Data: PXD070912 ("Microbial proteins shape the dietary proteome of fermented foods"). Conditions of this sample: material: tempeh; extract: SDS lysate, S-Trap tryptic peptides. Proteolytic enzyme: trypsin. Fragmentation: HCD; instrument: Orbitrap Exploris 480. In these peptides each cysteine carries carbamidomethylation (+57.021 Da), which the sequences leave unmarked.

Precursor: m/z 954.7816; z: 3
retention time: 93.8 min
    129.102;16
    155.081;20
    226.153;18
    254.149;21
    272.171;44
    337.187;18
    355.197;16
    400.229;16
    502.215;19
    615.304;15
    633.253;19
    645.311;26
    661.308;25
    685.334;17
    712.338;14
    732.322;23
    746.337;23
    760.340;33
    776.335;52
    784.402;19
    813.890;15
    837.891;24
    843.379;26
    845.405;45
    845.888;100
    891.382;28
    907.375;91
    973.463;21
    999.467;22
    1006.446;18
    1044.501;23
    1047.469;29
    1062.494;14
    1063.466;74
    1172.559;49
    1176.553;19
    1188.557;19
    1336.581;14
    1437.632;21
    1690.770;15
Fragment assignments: y2 +PR (272.171); y3 +Q (400.229); y6 +GGM(+15.99) (661.308); y7 +N(+0.98) (776.335); y8 +M (907.375); y9 +V (1006.446); y10 +G (1063.466); y11 +L (1176.553); y12 +C (1336.581); y13 +T (1437.632); y16 +PGV (1690.770); y16^2+ (845.888); b5 (502.215); b6 +L (615.304); b7 +M (746.337); b8 +V (845.405); b9 +Q (973.463); b10 +A (1044.501); b11 +Q (1172.559); y7-CH4SO (712.338); y8-CH4SO (843.379); y10-CH4SO (999.467); y14-NH3^2+ (760.340); y16-CH4SO^2+ (813.890); internal PG (155.081); internal PGV (254.149); internal PGVT (355.197)
Hits:
#1 ISGEDLMVQAQPGVTCLGVMN(+0.98)GGM(+15.99)QPR, probability 0.80
#2 ISGEDLMVQAQPGVTCLGVM(+15.99)N(+0.98)GGMQPR, probability 0.20
Measured neutral mass: 2861.323 Da